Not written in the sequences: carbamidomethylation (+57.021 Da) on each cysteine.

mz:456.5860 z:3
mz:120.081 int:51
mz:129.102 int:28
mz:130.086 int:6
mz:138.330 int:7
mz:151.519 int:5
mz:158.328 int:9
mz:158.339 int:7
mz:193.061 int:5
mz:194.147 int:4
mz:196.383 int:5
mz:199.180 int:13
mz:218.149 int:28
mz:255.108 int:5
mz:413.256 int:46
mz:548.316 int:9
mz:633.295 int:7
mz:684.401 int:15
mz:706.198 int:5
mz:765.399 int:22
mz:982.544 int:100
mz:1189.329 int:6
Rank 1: NGTLPWLRPDAK
P(correct): 90%
Mods: none; Chemical formula: C62H98N18O17; Precursor mass error: +0.3 ppm; Share of listed intensity explained: 52%; Cleavages seen: 3 of 11; Order not shown by the fragments: N1-T3, P5-D10, A11-K12
Fragment assignments: y2+ 218.149, y8+ 982.544, y9++ 548.316, y1-H2O+ 129.102, y1-NH3+ 130.086, b3-H2O+ 255.108, b7-NH3+ 765.399

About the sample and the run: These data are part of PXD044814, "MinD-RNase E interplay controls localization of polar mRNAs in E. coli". Organism: Escherichia coli. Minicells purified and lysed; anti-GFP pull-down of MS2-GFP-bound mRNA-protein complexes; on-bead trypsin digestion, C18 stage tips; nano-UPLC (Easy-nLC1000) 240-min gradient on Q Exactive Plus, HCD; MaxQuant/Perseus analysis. Protein digestion was performed with trypsin. The data come from Q Exactive Plus. Note that fragments of known charge are reported as if singly charged.